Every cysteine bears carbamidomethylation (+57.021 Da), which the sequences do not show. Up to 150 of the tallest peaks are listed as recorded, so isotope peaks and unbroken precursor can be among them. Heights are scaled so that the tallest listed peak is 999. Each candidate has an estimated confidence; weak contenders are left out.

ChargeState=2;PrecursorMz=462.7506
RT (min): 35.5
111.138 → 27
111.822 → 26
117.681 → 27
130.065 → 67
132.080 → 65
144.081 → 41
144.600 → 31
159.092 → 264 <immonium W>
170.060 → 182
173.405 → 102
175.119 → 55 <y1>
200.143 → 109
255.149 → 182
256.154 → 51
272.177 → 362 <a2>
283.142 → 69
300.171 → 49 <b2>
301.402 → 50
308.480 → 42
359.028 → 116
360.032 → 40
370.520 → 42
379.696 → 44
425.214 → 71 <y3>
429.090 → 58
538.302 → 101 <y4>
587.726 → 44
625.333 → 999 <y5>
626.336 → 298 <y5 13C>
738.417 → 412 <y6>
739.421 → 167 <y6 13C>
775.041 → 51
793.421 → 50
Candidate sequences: {"WLSLSYR": "almost certain, 99%"}
Mods: none
Elemental formula: C44H65N11O11
Calculated monoisotopic mass: 923.4865 Da
Explained intensity: 65%
Cleavages seen: 5 of 6
Protein: Mycothiol-dependent maleylpyruvate isomerase metal-binding domain-containing protein (FEAC_25990, A0A0D8FRP5)
Protein positions: 79-85
Peptide ends: one end was not made by the enzyme

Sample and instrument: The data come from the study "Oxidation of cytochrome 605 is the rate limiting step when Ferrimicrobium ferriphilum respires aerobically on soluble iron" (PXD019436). Taxon: Ferrimicrobium acidiphilum DSM 19497. Cells lysed in 1% SDS with sonication, reduced with TCEP, alkylated with iodoacetamide, chloroform-methanol precipitated, trypsin digested, SepPak cleaned, basic reverse phase fractionated into 12 fractions; nano C18 LC on Orbitrap Fusion, DDA HCD. Conditions of this sample: strain: DSM 19497; material: cells. Proteolysis was carried out with trypsin. Peptides were fragmented with HCD and the spectra were recorded on Orbitrap Fusion.